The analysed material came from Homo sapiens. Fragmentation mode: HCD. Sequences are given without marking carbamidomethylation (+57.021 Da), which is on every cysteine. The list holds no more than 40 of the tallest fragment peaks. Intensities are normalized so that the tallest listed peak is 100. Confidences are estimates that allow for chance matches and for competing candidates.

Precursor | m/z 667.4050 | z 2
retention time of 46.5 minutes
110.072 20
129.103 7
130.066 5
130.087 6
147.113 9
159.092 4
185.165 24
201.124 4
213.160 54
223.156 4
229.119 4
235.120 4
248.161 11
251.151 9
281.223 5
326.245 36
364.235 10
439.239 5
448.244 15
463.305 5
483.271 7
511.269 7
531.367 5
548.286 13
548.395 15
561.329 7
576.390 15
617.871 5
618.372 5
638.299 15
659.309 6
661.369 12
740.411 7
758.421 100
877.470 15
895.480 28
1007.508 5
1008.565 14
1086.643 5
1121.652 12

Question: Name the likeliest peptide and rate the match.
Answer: VLLLHPLGGWTK
Certainty: confident, 99%
Other possibilities: none

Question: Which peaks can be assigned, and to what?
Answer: 147.113 [y1] | 248.161 [y2] | 548.286 [y5] | 661.369 [y6] | 758.421 [y7] | 895.480 [y8] | 448.244 [y8++] | 1008.565 [y9] | 1121.652 [y10] | 561.329 [y10++] | 617.871 [y11++] | 213.160 [b2] | 326.245 [b3] | 576.390 [b5] | 1086.643 [b10] | 129.103 [y1-H2O] | 130.087 [y1-NH3] | 740.411 [y7-H2O] | 877.470 [y8-H2O] | 439.239 [y8-H2O++] | 185.165 [a2] | 548.395 [a5] | 223.156 [int(LH-CO)] | 235.120 [int(HP)] | 251.151 [int(LH)] | 364.235 [int(LLH)] | 511.269 [int(PLGGW)] | 110.072 [Imm-H] | 159.092 [Imm-W] | 618.372 [y11++ isotope]

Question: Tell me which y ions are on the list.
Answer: y1, y2, y5, y6, y7, y8, y9, y10 and y11.

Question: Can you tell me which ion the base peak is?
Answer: It is y7 at m/z 758.421: the last 7 residues (PLGGWTK), charge 1+.

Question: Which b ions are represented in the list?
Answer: b2, b3, b5 and b10.